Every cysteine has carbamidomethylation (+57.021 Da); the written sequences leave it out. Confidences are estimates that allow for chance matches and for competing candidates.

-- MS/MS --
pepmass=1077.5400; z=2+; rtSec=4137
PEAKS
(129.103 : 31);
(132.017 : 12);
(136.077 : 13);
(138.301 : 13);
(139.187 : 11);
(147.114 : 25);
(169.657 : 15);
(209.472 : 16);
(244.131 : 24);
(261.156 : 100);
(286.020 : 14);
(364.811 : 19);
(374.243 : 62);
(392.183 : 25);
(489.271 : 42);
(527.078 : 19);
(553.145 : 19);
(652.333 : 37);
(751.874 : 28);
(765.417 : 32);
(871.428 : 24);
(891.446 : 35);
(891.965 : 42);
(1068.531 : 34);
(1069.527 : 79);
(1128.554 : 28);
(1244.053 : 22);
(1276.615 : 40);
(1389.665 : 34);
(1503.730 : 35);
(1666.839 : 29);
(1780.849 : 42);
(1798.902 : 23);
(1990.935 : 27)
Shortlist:
1) GTVDDRLNWAFNLYDLNK - near certain
Modified residues: none | Calculated monoisotopic mass: 2153.0542 Da | Mass error: +5.2 ppm | Intensity explained: 61% | Bond coverage: 9 of 17 | From protein: A-type potassium channel modulatory protein KCNIP2 (KCNIP2, Q9NS61) | Location: 175-192 | Species: Homo sapiens | Precursor neutral mass: 2153.065 Da
Annotation: 147.114 [y1+]; 261.156 [y2+]; 374.243 [y3+]; 489.271 [y4+]; 652.333 [y5+]; 765.417 [y6+]; 891.446 [y14++]; 871.428 [b8+]; 1128.554 [b10+]; 1389.665 [b12+]; 751.874 [b13++]; 1780.849 [b15+]; 129.103 [y1-H2O+]; 244.131 [y2-NH3+]; 1990.935 [b17-NH3+]; 1068.531 [precursor-H2O++]; 392.183 [int(LYD)]; 136.077 [imm Y]

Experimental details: Taxon: Homo sapiens. The digesting enzyme was trypsin. The spectra were recorded with HCD fragmentation.